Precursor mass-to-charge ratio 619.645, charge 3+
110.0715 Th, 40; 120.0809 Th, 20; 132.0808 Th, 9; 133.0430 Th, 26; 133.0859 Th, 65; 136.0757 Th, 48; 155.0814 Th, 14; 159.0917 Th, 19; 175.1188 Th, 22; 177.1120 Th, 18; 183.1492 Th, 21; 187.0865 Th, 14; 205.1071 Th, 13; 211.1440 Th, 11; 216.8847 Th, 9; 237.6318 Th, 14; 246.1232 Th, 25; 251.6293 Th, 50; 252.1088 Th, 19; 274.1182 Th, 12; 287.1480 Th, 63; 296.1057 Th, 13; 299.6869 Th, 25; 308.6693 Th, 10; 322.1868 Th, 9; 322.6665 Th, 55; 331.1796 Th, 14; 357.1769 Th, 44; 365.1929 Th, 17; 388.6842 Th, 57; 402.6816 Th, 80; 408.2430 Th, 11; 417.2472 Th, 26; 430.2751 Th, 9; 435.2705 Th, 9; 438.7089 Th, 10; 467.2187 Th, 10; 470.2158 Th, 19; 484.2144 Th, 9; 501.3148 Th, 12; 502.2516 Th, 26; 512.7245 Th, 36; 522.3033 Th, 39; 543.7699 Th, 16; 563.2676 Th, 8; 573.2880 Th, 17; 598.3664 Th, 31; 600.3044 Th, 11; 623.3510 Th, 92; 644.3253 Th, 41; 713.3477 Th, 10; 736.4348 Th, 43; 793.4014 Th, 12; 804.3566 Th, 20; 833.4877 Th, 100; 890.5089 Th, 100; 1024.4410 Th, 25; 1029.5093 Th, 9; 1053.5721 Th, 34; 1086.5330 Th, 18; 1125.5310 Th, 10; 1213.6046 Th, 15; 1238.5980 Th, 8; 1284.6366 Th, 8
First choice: HNIHAAC[+57.0215]YGPLTSLFR 0.99
Modifications: carbamidomethylation on C7
Molecular formula: C83H125N25O22S
Calculated monoisotopic mass: 1855.9152 Da
Matched intensity: 67%
Bonds covered: 14 of 15
Protein match: Aldo/keto reductase family proteins (A0A0F7SJ59)
Species: Phaffia rhodozyma
Annotated peaks: 110.0715: imm. H, 120.0809: imm. F, 133.0430: imm. C(cam), 136.0757: imm. Y, 155.0814: internal GP, 175.1188: y_1, 183.1492: internal PL-CO, 211.1440: internal PL, 251.6293: b_4++, 252.1088: b_2, 287.1480: b_5++, 322.1868: y_2, 322.6665: b_6++, 365.1929: b_3, 402.6816: b_7++, 408.2430: y_7-H2O++, 417.2472: y_7++, 435.2705: y_3, 484.2144: b_8++, 502.2516: b_4, 512.7245: b_9++, 522.3033: y_4, 573.2880: b_5, 623.3510: y_5, 644.3253: b_6, 736.4348: y_6, 804.3566: b_7, 833.4877: y_7, 890.5089: y_8, 1024.4410: b_9, 1053.5721: y_9, 1213.6046: y_10, 1284.6366: y_11

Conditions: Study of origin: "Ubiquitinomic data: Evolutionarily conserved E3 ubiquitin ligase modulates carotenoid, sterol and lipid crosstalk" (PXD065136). The biological source of the sample is Phaffia rhodozyma. Sample conditions: strain: CBS 6938; genotype: wild type; material: cells; time: 12 h culture; extract: K-ε-GG ubiquitin remnant peptide enrichment. Proteins were subjected to digestion with trypsin. How were the spectra acquired? On Q Exactive HF-X, using HCD.